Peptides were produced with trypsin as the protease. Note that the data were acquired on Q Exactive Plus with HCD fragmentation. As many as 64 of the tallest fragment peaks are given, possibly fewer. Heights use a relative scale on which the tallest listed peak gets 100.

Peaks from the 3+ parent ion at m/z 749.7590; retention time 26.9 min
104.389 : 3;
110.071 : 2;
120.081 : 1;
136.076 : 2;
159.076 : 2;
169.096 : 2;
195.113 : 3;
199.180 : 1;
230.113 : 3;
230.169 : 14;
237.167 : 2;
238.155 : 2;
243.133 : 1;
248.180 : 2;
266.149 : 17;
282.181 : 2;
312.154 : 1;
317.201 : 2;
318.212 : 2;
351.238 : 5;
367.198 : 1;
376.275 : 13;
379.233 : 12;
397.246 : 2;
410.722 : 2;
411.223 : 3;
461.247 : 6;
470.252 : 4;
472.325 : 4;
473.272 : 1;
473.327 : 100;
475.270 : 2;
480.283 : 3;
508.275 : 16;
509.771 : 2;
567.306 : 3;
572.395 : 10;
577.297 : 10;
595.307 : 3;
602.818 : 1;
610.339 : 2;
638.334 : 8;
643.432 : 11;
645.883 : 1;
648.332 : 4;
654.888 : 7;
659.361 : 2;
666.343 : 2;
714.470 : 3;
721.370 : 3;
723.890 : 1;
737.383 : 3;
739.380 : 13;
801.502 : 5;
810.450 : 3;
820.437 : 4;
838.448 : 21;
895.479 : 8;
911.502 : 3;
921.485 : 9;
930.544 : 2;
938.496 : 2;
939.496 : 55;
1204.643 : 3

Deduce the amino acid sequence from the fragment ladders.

The uncharged mass of the precursor at m/z 749.7590 (3+) is 2246.255 Da.

y ladder, read from the C-terminal end, beginning with water plus a proton (19.018):
y1 376.275: +357.257 = K(+229.16)
y2 473.327: +97.052 = P
y3 572.395: +99.068 = V
y4 643.432: +71.037 = A
y5 714.470: +71.038 = A
y6 801.502: +87.032 = S
y7 930.544: +129.042 = E
MH+ minus the last y ion: 1316.72 = a gap (residues unknown)

Stepping through the b ions from the N-terminus, beginning from a proton (1.007):
b1 317.201: +316.194 = S with the terminal +229.16
b3 475.270: +158.069 = possibly A + S, or G + T (order not shown)
b4 638.334: +163.064 = Y
b5 739.380: +101.046 = T
b6 838.448: +99.068 = V
b7 939.496: +101.048 = T
b 1204.643: +265.147 = a gap (residues unknown)

b 1204.643 plus y 930.544 differs from the neutral mass plus two protons by 113.08 = L/I

These singly charged ions give only part of the sequence: [+229.1629]-S[158.069]YTVT[265.147]LESAAVPK[+229.1629]. I and L are not distinguished.

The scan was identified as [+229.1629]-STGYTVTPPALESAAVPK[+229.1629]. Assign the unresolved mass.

158.069 Da is TG, whose residues add up to 158.069.
265.147 Da is PPA, whose residues add up to 265.143.
Total: 2246.256 Da calculated, 2246.255 Da from the precursor.

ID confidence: 0.99
Explained peaks:
376.275 → y1 +K[+229.1629]
473.327 → y2 +P
237.167 → y2(2+)
572.395 → y3 +V
643.432 → y4 +A
714.470 → y5 +A
801.502 → y6 +S
930.544 → y7 +E
654.888 → y11(2+)
317.201 → b1 +[+229.1629]-S
475.270 → b3 +TG
638.334 → b4 +Y
739.380 → b5 +T
838.448 → b6 +V
939.496 → b7 +T
1204.643 → b10 +PPA
645.883 → y11-18(2+)
721.370 → b5-18
820.437 → b6-18
921.485 → b7-18
610.339 → a4
810.450 → a6
911.502 → a7
159.076 → int TG
169.096 → int PA
195.113 → int PP
230.113 → int SAA
243.133 → int LE
266.149 → int PPA
282.181 → int PAL
367.198 → int TPPA
379.233 → int PPAL
411.223 → int PALE
508.275 → int PPALE
595.307 → int PPALES
136.076 → imm Y
230.169 → tag ion